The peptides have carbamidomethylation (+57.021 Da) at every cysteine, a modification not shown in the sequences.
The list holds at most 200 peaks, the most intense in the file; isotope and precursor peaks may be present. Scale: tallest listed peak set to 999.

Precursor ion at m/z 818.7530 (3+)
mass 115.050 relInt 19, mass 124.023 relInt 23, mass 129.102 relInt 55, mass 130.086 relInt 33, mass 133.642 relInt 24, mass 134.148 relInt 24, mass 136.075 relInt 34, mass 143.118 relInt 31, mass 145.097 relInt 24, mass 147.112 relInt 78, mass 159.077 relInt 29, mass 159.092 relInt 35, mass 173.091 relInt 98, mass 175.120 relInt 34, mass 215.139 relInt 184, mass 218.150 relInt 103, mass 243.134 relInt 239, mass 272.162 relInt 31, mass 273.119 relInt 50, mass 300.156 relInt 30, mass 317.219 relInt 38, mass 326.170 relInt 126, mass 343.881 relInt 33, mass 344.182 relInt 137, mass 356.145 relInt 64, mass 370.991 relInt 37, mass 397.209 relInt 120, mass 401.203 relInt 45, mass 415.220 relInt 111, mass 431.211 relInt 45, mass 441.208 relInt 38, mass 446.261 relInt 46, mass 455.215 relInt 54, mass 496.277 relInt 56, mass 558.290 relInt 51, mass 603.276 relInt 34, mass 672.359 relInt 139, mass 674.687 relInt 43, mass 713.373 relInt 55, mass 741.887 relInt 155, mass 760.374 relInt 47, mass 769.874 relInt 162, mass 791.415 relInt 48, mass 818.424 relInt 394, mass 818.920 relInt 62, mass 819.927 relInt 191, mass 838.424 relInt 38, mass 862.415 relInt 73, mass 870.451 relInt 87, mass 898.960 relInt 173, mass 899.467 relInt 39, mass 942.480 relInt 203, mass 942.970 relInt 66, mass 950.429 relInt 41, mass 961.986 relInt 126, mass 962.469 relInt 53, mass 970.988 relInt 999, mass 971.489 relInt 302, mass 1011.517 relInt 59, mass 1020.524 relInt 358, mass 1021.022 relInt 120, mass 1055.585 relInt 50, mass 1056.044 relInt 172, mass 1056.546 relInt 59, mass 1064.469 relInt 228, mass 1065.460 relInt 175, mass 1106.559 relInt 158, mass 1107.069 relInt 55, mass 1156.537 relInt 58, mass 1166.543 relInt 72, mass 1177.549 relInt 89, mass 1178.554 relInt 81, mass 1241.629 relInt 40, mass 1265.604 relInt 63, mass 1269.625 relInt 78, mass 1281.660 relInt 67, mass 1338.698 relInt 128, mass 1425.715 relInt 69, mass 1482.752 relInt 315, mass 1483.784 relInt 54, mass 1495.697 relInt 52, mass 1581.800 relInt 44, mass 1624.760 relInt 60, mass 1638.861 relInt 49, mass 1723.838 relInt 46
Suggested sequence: LETAVGSGTGVGSGPENRIPEEVAK [high, 99%]
Modifications: none
Intensity explained: 69%
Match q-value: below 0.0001
From protein: PWWP domain-containing protein (TGME49_225890, S8EXH4)
Position in protein: 1065-1089
Neutral mass: 2453.237 Da
Residues the ladder does not order: L1-E2, P15-E16, N17-I19, P20-E21
Peak assignments: y1-H2O 129.102, y1-NH3 130.086, internal TA-CO 145.097, y1 147.112, internal GT 159.077, internal TA 173.091, a2 215.139, y2 218.150, b2 243.134, internal TAV 272.162, internal EVA 300.156, y3 317.219, b3-H2O 326.170, b3 344.182, internal PEE 356.145, b4-H2O 397.209, internal ETAV 401.203, b4 415.220, y4 446.261, internal PEEV 455.215, b5-H2O 496.277, y6 672.359, y13++ 713.373, y14++ 741.887, y15++ 791.415, y17++ 870.451, y18++ 898.960, y18++ isotope 899.467, y19++ 942.480, y20-H2O++ 961.986, y20-NH3++ 962.469, y20++ 970.988, y20++ isotope 971.489, b12-H2O 1011.517, y21++ 1020.524, y21++ isotope 1021.022, y9 1055.585, y22++ 1056.044, y22++ isotope 1056.546, y23++ 1106.559, y23++ isotope 1107.069, y11 1281.660, y12 1338.698, y13 1425.715, y14 1482.752, b17-H2O 1495.697, y15 1581.800, y16 1638.861

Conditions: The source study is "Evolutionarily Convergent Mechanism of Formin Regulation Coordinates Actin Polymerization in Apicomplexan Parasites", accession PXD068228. The biological material was derived from Toxoplasma gondii ME49. Sample conditions: strain: ME49; extract: in-gel tryptic digest. For digestion, trypsin was used. The peptides were measured on Orbitrap Eclipse.